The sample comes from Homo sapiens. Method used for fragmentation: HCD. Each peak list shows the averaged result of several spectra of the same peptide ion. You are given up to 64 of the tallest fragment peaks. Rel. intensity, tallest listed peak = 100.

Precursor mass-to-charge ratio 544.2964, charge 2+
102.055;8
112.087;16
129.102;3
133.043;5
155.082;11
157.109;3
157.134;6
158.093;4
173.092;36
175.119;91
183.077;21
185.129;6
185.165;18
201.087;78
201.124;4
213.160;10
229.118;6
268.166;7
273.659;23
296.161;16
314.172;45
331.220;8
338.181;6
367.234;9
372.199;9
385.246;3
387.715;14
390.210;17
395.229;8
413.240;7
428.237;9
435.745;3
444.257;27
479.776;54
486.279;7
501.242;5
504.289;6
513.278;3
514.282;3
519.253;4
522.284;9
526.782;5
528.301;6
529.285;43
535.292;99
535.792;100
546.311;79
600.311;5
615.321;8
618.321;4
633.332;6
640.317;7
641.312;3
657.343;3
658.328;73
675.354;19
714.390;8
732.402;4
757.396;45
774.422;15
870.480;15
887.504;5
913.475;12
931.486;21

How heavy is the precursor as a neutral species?
1086.578 Da [(m/z − 1.00728) × 2].

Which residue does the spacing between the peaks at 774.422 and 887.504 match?
Taking the difference yields 113.082, in agreement with leucine or isoleucine (L/I), residue mass 113.084.

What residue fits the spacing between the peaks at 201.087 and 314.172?
It works out to 113.085, which fits leucine or isoleucine (L/I) (residue mass 113.084).

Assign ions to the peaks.
535.792 prec-H2O^2 isotope
535.292 prec-H2O^2
175.119 y1
546.311 y4
201.087 b2
658.328 y5-NH3
479.776 y8^2
314.172 b3
529.285 y4-NH3
173.092 a2
444.257 y7^2
273.659 y4^2
183.077 b2-H2O
675.354 y5
185.165 int LV-CO
296.161 b3-H2O
112.087 imm(R-NH3)
774.422 y6
870.480 y7-NH3
387.715 y6^2
913.475 b8
213.160 int LV
428.237 y3-NH3
372.199 int TNR
102.055 a1
395.229 b4-H2O
331.220 y2
413.240 b4
338.181 y5^2
157.134 int AL-CO
528.301 y4-H2O
229.118 int VE
185.129 int AL
501.242 int ETNR
887.504 y7
158.093 y1-NH3
201.124 int VE-CO
657.343 y5-H2O
385.246 a4
157.109 y1-H2O
435.745 y7-NH3^2

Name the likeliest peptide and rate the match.
EALVETNRR
Estimated confidence: very high

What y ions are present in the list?
y1, y2, y4, y5, y6, y7 and y8.

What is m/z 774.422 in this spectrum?
You are looking at y6 at m/z 774.422, which corresponds to the last 6 residues (VETNRR), charge 1+.